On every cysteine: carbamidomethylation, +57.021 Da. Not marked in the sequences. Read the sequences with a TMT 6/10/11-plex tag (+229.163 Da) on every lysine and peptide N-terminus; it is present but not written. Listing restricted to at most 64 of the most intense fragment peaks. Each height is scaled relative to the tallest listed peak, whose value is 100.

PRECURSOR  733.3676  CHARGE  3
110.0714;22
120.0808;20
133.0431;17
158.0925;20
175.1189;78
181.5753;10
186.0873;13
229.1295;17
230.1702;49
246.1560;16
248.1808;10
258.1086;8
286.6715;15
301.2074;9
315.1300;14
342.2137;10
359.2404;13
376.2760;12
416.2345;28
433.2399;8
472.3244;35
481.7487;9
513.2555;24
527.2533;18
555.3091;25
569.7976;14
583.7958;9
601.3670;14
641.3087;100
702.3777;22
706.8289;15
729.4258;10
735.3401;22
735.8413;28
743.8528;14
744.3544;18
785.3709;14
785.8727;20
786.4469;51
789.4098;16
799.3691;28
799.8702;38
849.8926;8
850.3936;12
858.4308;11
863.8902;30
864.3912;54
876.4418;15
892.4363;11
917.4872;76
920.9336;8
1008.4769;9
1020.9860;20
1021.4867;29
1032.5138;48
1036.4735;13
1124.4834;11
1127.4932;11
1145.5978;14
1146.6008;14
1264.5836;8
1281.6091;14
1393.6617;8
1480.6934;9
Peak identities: y1 +R (175.1189); y2 +A (246.1560); y3 +L (359.2404); y4 +L (472.3244); y5 +E (601.3670); y6 +Q (729.4258); y7 +G (786.4469); y8 +M (917.4872); y9 +D (1032.5138); y10 +I (1145.5978); b1 +A (301.2074); b2 +D (416.2345); b3(2+) +R (286.6715); b7(2+) (527.2533); b8(2+) +I (583.7958); b9 +D (1281.6091); b9(2+) (641.3087); b10(2+) +M (706.8289); b11(2+) +G (735.3401); b12(2+) +Q (799.3691); b13(2+) +E (863.8902); y1-NH3 (158.0925); y2-NH3 (229.1295); y3-NH3 (342.2137); b3-NH3 (555.3091); b4-NH3 (702.3777); b5-NH3 (789.4098); b6-NH3 (876.4418); b7-NH3 (1036.4735); b9-NH3 (1264.5836); internal GQ (186.0873); internal QE (258.1086); internal GQE (315.1300); immonium F (120.0808); immonium C(cam) (133.0431); whole tag (230.1702); b11(2+)+i (735.8413); b12(2+)+i (799.8702); b13(2+)+i (864.3912); y10+i (1146.6008)
Putative peptide: ADRFSSCIDMGQELLAR (prob. 99%)
Monoisotopic mass: 2197.0823 Da; Share of listed intensity explained: 76%; Cleavages seen: 13 of 16; Protein's organism: Mus musculus; Measured neutral mass: 2197.081 Da

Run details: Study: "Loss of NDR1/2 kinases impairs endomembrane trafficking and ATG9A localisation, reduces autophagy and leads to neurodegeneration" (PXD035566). In terms of species, the sample is from Mus musculus. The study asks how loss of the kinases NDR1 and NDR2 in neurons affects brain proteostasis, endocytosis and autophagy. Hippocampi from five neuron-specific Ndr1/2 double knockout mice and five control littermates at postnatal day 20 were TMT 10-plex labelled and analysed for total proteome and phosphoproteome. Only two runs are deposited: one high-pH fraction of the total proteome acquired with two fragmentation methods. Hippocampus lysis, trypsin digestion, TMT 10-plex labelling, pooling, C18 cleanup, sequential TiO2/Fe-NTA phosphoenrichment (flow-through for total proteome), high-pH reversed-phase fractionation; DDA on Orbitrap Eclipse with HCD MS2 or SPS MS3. Sample details: strain: C57BL/6J background; material: hippocampus; time: postnatal day 20; extract: total proteome (phospho-enrichment flow-through), high-pH reversed-phase fraction; tmt mix: 5 control and 5 Ndr1/2 double knockout hippocampi; fraction: high-pH fraction 4. The protein sample was treated with trypsin for digestion. Instrument used: Orbitrap Eclipse. Fragmentation used: HCD.